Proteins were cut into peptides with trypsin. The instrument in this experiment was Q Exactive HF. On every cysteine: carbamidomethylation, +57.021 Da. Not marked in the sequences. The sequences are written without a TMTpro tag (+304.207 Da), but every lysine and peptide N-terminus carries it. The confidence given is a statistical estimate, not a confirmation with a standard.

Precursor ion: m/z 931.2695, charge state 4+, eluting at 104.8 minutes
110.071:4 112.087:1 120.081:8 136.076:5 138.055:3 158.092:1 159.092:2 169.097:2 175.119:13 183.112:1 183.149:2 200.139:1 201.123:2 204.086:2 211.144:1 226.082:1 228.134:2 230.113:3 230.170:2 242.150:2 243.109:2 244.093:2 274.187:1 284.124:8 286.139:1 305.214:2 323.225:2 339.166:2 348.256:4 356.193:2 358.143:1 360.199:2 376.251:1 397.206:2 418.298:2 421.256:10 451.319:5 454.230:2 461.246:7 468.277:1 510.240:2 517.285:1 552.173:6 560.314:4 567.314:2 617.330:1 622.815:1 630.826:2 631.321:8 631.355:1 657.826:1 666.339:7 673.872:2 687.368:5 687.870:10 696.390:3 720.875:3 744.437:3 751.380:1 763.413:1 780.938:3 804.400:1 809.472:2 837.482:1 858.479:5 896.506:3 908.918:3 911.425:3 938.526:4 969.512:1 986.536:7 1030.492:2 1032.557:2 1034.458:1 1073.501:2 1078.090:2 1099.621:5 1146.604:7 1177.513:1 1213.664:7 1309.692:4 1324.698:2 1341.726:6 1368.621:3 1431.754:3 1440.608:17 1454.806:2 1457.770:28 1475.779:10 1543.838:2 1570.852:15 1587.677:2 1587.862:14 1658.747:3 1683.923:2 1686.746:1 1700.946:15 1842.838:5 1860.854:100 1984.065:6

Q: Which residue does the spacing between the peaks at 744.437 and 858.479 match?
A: The match is asparagine (N): gap 114.042, residue mass 114.043.

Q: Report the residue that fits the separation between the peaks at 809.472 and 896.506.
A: The residue matching the gap of 87.034 is serine (S), residue mass 87.032.

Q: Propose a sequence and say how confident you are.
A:
1. YLDLSHNNLTLLPADIGLLQNLQNLAVTANR (99%)

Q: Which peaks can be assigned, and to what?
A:
Imm-H	110.071
Imm-R-NH3	112.087
Imm-Y	136.076
y1-NH3	158.092
y1	175.119
internal-PAD	284.124
internal-DIG	286.139
intact tag	305.214
internal-LQN	356.193
y3	360.199
internal-LPAD	397.206
internal-PADIG	454.230
y4	461.246
b1	468.277
b6++	517.285
y5	560.314
internal-PADIGL	567.314
b8-NH3++	622.815
y6	631.355
b9++	687.870
b3	696.390
y7	744.437
b4	809.472
y8	858.479
b5	896.506
y9-NH3	969.512
y9	986.536
b17++	1078.090
y10	1099.621
y11	1213.664
y12-NH3	1324.698
y12	1341.726
y13	1454.806
b10-H2O	1457.770
b10	1475.779
b11-H2O	1570.852
b12-H2O	1683.923

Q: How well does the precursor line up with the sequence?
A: Computed m/z 931.2695, giving 0.0 ppm error.

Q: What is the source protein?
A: Volume-regulated anion channel subunit LRRC8A (Lrrc8a, Q4V8I7), residues 689 to 719.

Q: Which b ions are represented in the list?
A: b1, b3, b4, b5, b6, b9, b10 and b17.